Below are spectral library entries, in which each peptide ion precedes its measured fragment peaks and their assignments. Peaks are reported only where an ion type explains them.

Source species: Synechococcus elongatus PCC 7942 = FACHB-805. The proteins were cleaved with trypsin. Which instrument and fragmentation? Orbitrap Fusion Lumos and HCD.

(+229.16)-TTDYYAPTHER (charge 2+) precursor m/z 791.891
<pre>
110.071,6780 (immonium H)
136.076,1391 (immonium Y)
175.119,6216 (y1)
230.171,9999 (intact tag)
286.152,1274 (y2-18)
331.218,1389 (b1)
424.195,963 (y3-17)
547.293,3080 (b3)
622.294,1381 (y5-17)
710.357,1729 (b4)
783.376,1369 (precursor-17^2)
873.419,1783 (b5)
944.457,1731 (b6)
1036.483,2509 (y8)
1252.558,1022 (y10)
</pre>
ID confidence: firm, 99%

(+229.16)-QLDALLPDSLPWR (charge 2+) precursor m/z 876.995
<pre>
112.087,455 (immonium R-17)
158.092,404 (y1-17)
175.119,3599 (y1)
213.087,657 (internal-PD)
230.171,6811 (intact tag)
256.145,1130 (internal-PW-28)
282.109,659 (internal-PDS-18)
284.140,1555 (internal-PW)
300.119,1338 (internal-PDS)
300.155,454 (internal-LDA)
330.234,3285 (a1)
344.172,1607 (y2-17)
358.229,7374 (b1)
413.203,437 (internal-LPDS)
413.240,359 (internal-LDAL)
441.225,6262 (y3-17)
443.318,704 (a2)
458.251,2995 (y3)
471.313,2065 (b2)
554.306,390 (y4-17)
571.335,627 (y4)
586.340,6920 (b3)
629.384,372 (a4)
657.377,4057 (b4)
658.368,9999 (y5)
742.467,1111 (a5)
770.461,6430 (b5)
853.423,563 (y7-17)
855.553,441 (a6)
867.991,599 (precursor-18^2)
868.486,1136 (precursor-17^2)
870.447,3744 (y7)
883.545,5744 (b6)
983.531,1567 (y8)
1095.625,1996 (b8)
1096.622,2186 (y9)
1167.653,4371 (y10)
1182.658,920 (b9)
1267.749,337 (a10)
1282.680,1901 (y11)
1295.744,791 (b10)
1395.764,2070 (y12)
</pre>
ID confidence: firm, 99%

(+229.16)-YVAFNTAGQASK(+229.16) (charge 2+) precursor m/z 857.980
<pre>
216.098,209 (internal-NT)
230.171,9999 (intact tag)
365.239,2464 (a1)
376.276,2001 (y1)
393.234,6506 (b1)
463.308,2444 (y2)
492.302,4711 (b2)
534.345,2268 (y3)
563.339,4295 (b3)
662.403,649 (y4)
682.412,752 (a4)
710.408,1719 (b4)
719.425,2980 (y5)
790.463,2027 (y6)
796.454,277 (a5)
824.450,1739 (b5)
848.974,637 (precursor-18^2)
849.469,1373 (precursor-17^2)
891.510,1520 (y7)
897.502,377 (a6)
925.499,994 (b6)
978.526,232 (b7-18)
988.532,237 (y8-17)
996.537,876 (b7)
1005.553,1812 (y8)
1053.559,707 (b8)
1152.621,1493 (y9)
1164.591,202 (b9-17)
1181.616,795 (b9)
1206.633,237 (y10-17)
1223.659,2077 (y10)
1252.652,581 (b10)
1322.728,1318 (y11)
1339.690,200 (b11)
1340.687,241 (b11 iso1)
</pre>
ID confidence: firm, 99%